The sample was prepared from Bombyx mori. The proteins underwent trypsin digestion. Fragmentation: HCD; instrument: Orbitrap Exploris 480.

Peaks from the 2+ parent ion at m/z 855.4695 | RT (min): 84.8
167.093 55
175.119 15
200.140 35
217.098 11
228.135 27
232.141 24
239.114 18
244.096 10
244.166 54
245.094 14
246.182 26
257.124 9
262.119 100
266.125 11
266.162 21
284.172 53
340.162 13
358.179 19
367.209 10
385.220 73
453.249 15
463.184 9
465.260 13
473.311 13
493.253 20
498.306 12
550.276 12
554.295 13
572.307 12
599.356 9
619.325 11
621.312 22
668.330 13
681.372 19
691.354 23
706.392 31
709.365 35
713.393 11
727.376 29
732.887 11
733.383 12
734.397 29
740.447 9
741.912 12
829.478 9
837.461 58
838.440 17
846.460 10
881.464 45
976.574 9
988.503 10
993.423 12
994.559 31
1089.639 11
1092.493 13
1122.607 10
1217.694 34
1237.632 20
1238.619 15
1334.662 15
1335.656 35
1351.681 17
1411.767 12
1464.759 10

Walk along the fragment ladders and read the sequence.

With m/z 855.4695 and charge 2+, the precursor has a neutral mass of 1708.924 Da.

y series (read from the C-terminus; start 19.018, water plus a proton):
y2 246.182: +227.164 = a gap, perhaps K + V
y4 473.311: +227.129 = a gap, perhaps A + R, or L/I + N, or Q + V
y ion 829.478: +356.167 = residues not identified by this step
y ion 1089.639: +260.161 = a gap, perhaps F + L/I
y ion 1217.694: +128.055 = a gap, perhaps Q, or A + G
y ion 1411.767: +194.073 = H(+57.02)
Spacing between the final y ion and MH+: 298.16 = residues not identified by this step

b series, N-terminal end first, starting from the mass of a proton (1.007):
b2 228.135: +227.128 = a gap, perhaps A + R, or L/I + N, or Q + V
b4 493.253: +265.118 = a gap, perhaps H + Q
b5 550.276: +57.023 = G
b6 621.312: +71.036 = A
b7 734.397: +113.085 = L/I
b8 881.464: +147.067 = F
b9 994.559: +113.095 = L/I
b10 1122.607: +128.048 = Q
b11 1237.632: +115.025 = D
b12 1351.681: +114.049 = N
b13 1464.759: +113.078 = L/I
The gap from the last b ion to the whole peptide (MH+, less water) is 227.16, which corresponds to a gap, perhaps K + V

From b 228.135, y 1411.767 and the neutral mass: 71.04 = A

Result: <227.128>AH[+57.0215]GALFLQDNL<227.164>, incomplete where a mass is shown. L is written for L/I.

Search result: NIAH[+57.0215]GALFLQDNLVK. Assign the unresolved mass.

NI accounts for the 227.128 gap (calc. 227.127).
VK accounts for the 227.164 gap (calc. 227.163).
Whole peptide: calculated 1708.926 Da, measured 1708.924.

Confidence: good
Identified fragments: a(2)+ = 200.140, b(2)+ = 228.135, y(2)+ = 246.182, a(4)+ = 465.260, y(4)+ = 473.311, b(4)+ = 493.253, b(5)+ = 550.276, b(11)++ = 619.325, b(6)+ = 621.312, y(12)++ = 706.392, b(13)++ = 732.887, b(13)++ 13C = 733.383, b(7)+ = 734.397, y(13)++ = 741.912, y(7)+ = 829.478, precursor-H2O++ = 846.460, b(8)+ = 881.464, b(9)+ = 994.559, y(9)+ = 1089.639, b(10)+ = 1122.607, y(11)+ = 1217.694, b(11)+ = 1237.632, b(12)-NH3+ = 1334.662, b(12)+ = 1351.681, y(12)+ = 1411.767, b(13)+ = 1464.759